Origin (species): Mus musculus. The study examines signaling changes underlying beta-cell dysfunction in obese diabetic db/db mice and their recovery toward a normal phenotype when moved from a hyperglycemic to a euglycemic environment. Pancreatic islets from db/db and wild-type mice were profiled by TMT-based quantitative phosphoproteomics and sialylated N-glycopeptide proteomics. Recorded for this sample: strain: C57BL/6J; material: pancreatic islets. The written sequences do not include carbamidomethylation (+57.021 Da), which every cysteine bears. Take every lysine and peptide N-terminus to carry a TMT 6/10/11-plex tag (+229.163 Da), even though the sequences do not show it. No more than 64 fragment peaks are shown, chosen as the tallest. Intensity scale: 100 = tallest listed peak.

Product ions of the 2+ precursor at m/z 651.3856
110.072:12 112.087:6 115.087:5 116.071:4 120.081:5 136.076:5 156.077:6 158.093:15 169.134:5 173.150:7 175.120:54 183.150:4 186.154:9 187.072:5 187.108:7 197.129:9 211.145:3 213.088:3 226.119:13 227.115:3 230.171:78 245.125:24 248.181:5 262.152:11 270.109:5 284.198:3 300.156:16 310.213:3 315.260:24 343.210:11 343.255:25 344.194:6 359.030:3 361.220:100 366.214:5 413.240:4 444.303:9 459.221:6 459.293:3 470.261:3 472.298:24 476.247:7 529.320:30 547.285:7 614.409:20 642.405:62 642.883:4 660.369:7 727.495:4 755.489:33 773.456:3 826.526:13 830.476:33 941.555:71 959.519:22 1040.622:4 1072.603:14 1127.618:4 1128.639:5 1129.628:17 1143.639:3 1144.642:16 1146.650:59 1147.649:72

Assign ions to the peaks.
112.09 (imm(R-NH3)); 158.09 (y1-NH3); 175.12 (y1); 187.07 (internal-EG); 187.11 (internal-VS); 230.17 (tag ion); 245.13 (y2-NH3); 262.15 (y2); 284.20 (internal-GLL); 300.16 (internal-EGL); 315.26 (a1); 343.21 (y3-H2O); 343.26 (b1); 344.19 (y3-NH3); 361.22 (y3); 413.24 (internal-EGLL); 444.30 (a2); 459.22 (y4-NH3); 472.30 (b2); 476.25 (y4); 529.32 (b3); 547.29 (y5); 614.41 (a4); 642.41 (b4); 660.37 (y6); 727.50 (a5); 755.49 (b5); 773.46 (y7); 826.53 (b6); 830.48 (y8); 941.56 (b7); 959.52 (y9); 1040.62 (b8)

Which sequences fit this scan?
LEGLLAN(deam)VSR, almost certain

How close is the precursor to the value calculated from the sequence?
theoretical_mz=651.3850; error=+1.0 ppm.

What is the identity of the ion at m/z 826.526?
m/z 826.526 corresponds to b6, i.e. the first 6 residues (LEGLLA), charge 1+.